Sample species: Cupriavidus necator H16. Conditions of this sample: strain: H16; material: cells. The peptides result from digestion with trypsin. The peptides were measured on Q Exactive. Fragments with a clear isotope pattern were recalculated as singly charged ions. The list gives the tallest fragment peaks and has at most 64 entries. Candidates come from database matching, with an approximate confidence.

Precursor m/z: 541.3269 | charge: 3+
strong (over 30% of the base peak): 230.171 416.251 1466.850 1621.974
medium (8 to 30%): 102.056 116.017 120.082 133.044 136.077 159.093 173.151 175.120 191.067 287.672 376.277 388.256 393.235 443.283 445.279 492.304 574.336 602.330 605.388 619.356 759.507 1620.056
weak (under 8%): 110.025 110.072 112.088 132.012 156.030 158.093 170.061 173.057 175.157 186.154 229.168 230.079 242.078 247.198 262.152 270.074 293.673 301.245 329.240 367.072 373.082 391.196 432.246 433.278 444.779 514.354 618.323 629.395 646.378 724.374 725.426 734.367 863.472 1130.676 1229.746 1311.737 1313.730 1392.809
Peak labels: y1+ +R at 175.120; y4+ +LNK(tmt) at 759.507; y5++ +E at 444.779; y7+ +LE at 1130.676; y8+ +V at 1229.746; b1+ +(tmt)-Y at 393.235; b2+ +V at 492.304; b3+ +L at 605.388; b5+ +EE at 863.472; y1-NH3+ at 158.093; y3-NH3+ at 629.395; parent+ at 1621.974; Imm-E at 102.056; Imm-R-NH3 at 112.088; Imm-Y at 136.077; tag ion at 230.171
Candidate: (tmt)-YVLEELNK(tmt)R (fairly high)
Modifications: a TMT 6/10/11-plex tag on the N-terminus and a TMT 6/10/11-plex tag on K8
Monoisotopic mass: 1620.9605 Da
Explained intensity: 41%
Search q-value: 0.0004
From protein: Phosphoglucosamine mutase (glmM, Q0K8Y7)
Position in protein: 314-322